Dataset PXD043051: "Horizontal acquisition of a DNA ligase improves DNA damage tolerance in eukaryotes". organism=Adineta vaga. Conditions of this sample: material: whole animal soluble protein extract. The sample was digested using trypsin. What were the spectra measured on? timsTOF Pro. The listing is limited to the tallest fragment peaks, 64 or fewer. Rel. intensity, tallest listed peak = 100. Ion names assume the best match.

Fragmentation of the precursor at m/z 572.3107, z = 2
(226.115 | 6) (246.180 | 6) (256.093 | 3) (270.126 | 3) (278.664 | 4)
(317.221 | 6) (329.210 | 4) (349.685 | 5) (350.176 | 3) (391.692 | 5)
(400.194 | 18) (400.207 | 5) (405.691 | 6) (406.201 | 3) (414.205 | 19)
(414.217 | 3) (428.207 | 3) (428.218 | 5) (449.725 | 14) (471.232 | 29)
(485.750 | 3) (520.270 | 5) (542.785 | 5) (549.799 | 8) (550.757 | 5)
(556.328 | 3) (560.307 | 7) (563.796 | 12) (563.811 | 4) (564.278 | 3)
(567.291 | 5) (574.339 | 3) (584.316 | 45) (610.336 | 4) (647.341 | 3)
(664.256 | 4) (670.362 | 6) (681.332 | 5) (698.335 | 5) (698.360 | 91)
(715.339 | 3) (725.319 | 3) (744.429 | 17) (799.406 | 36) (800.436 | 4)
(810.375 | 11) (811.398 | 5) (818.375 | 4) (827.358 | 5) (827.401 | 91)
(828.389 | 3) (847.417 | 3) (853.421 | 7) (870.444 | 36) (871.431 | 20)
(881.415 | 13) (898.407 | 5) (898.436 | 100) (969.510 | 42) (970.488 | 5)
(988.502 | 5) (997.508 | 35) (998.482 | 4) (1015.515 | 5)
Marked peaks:
- y(2) +VK, 246.18
- y(3) +A, 317.22
- y(5) +NE, 560.31
- y(7) +AL, 744.43
- b(3) +RQD, 400.19
- b(4) +A, 471.23
- b(5) +L, 584.32
- b(6) +N, 698.36
- b(6)++, 349.69
- b(7) +E, 827.40
- b(7)++, 414.21
- b(8) +A, 898.44
- b(8)++, 449.73
- b(9) +V, 997.51
- y(9)-H2O, 969.51
- y(9)-NH3, 970.49
- y(9)-NH3++, 485.75
- b(5)-NH3, 567.29
- b(6)-NH3, 681.33
- b(7)-NH3, 810.38
- b(7)-NH3++, 405.69
- b(8)-NH3, 881.42
- a(6), 670.36
- a(7), 799.41
- a(8), 870.44
- parent-NH3++, 563.80
- int(QDAL), 428.22
Shortlist:
#1 RQDALNEAVK (prob. 99%)
Monoisotopic mass: 1142.6044 Da | Precursor mass error: +2.2 ppm | Stretches of unproven order: R1-D3